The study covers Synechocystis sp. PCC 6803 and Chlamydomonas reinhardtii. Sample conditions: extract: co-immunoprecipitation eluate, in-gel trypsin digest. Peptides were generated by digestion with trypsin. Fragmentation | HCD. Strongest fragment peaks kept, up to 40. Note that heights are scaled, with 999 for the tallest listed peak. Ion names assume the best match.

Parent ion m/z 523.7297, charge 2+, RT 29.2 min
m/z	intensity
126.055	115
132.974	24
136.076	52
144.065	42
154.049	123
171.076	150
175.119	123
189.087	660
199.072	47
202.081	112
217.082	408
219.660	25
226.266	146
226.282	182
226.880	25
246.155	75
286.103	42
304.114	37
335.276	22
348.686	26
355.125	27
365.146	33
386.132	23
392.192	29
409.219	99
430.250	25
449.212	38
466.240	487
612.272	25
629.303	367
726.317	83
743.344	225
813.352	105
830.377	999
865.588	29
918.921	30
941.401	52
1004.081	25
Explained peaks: [(175.119, "y1 +R"), (246.155, "y2 +A"), (409.219, "y3 +Y"), (466.240, "y4 +G"), (629.303, "y5 +Y"), (743.344, "y6 +N"), (830.377, "y7 +S"), (217.082, "b2 +SE"), (304.114, "b3 +S"), (392.192, "y3-17"), (449.212, "y4-17"), (612.272, "y5-17"), (726.317, "y6-17"), (813.352, "y7-17"), (941.401, "y8-18"), (199.072, "b2-18"), (286.103, "b3-18"), (189.087, "a2"), (202.081, "int SN"), (365.146, "int SNY"), (136.076, "immonium Y")]
Rank 1: SESNYGYAR (confidence 99%)
PTMs: none
Molecular formula: C44H63N13O17
Theoretical neutral mass: 1045.4465 Da
Error: -1.6 ppm
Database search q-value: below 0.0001
Neutral mass: 1045.445 Da
Residues the ladder does not order: S1-E2